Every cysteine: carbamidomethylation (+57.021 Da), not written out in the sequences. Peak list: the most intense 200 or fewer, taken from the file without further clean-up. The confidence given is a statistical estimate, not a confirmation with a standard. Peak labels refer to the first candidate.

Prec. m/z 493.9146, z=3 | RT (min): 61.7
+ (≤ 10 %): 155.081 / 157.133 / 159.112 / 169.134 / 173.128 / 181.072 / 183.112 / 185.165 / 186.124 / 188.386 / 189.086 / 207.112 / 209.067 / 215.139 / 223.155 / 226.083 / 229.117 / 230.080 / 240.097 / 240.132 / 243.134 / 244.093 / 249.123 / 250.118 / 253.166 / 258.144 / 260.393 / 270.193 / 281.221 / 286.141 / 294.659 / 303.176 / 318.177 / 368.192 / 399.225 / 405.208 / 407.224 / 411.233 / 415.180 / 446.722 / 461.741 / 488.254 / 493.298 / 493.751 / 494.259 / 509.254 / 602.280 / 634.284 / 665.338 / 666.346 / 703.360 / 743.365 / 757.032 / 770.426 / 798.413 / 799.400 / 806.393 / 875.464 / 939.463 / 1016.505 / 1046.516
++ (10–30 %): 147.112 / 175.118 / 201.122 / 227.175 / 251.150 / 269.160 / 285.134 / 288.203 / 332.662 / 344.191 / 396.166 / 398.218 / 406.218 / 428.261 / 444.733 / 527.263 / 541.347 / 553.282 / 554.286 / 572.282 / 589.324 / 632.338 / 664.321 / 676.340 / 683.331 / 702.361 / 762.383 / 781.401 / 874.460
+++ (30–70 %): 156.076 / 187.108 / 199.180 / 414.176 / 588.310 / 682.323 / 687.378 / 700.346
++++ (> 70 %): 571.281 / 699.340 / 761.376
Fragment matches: 571.281: b5, 699.340: b6, 700.346: b6 M+1, 414.176: int(EFH), 682.323: y5, 156.076: y1, 572.282: b5 M+1, 396.166: int(EFH-H2O), 553.282: y4, 527.263: int(EFHL), 332.662: y5-H2O++, 269.160: y2, 398.218: int(FHL), 406.218: y3, 683.331: y5 M+1, 251.150: y2-H2O, 664.321: y5-H2O, 554.286: y4 M+1, 781.401: y6, 270.193: b2, 798.413: b7, 253.166: b2-NH3, 407.224: y3 M+1, 286.141: b5++, 415.180: int(EFH) M+1, 446.722: y7-NH3++
Leading candidate: IREGDQVEFHLH
Confidence in the match: confident
Modified residues: none
Molecular formula: C65H98N20O20
Precursor error: -3.1 ppm
Share of listed intensity explained: 44%
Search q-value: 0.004
Species: Bdellovibrio bacteriovorus
Cleavage: one end was not made by the enzyme
Order not fixed by the main ion series: I1-R2, E3-D5

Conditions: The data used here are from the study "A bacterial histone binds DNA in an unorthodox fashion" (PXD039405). Enzyme: trypsin. Fragmentation was carried out by HCD.